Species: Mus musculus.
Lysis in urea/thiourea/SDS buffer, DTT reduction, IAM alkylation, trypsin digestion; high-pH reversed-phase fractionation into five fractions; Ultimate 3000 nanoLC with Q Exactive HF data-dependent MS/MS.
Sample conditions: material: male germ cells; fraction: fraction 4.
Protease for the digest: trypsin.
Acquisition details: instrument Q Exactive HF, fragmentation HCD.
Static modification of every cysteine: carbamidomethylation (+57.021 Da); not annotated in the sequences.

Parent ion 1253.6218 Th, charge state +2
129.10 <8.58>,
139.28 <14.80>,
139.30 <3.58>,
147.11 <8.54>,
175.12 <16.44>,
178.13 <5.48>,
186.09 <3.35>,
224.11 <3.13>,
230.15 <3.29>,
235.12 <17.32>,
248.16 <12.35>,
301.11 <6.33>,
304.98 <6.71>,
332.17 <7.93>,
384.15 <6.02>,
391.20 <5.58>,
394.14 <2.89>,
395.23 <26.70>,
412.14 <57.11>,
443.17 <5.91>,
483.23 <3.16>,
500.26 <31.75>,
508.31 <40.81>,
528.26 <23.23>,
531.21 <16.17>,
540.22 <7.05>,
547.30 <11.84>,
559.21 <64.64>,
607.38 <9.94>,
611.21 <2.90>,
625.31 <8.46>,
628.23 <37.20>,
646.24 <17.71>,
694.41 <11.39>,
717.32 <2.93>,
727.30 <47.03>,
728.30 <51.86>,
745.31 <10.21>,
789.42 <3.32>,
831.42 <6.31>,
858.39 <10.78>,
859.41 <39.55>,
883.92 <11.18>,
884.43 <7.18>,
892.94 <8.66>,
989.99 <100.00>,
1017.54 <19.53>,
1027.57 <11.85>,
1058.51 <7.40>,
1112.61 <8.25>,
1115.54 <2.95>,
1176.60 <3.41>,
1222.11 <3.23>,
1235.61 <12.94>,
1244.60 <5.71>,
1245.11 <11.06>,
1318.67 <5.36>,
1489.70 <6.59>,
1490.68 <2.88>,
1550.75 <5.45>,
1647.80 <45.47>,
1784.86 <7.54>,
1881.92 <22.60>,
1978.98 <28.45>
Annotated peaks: 175.12: y1 +R; 547.30: y4 +MLQ; 789.42: y6 +LE; 1017.54: y8 +EV; 1318.67: y11 +SVD; 1550.75: y13 +TM; 1647.80: y14 +P; 1784.86: y15 +H; 892.94: y15^2; 1881.92: y16 +P; 1978.98: y17 +P; 989.99: y17^2; 1058.51: y18^2 +H; 1115.54: y19^2 +N; 391.20: b3 +IYN; 528.26: b4 +H; 625.31: b5 +P; 859.41: b7 +PH; 1489.70: b13; 884.43: y15-NH3^2; 500.26: a4; 831.42: a7; 1244.60: parent-H2O^2; 1245.11: parent-NH3^2; 332.17: internal HPP
Proposed sequence: IYNHPPHPTMSVDEVLEMLQR
P(correct): 90%
Modified residues: none | Molecular formula: C110H172N30O33S2 | Precursor mass error: +5.8 ppm | Matched intensity: 43% | Protein's organism: Mus musculus | Observed mass: 2505.229 Da | Order taken from the database: I1-Y2, T9-M10, S11-D13, E14-V15, L16-E17, M18-Q20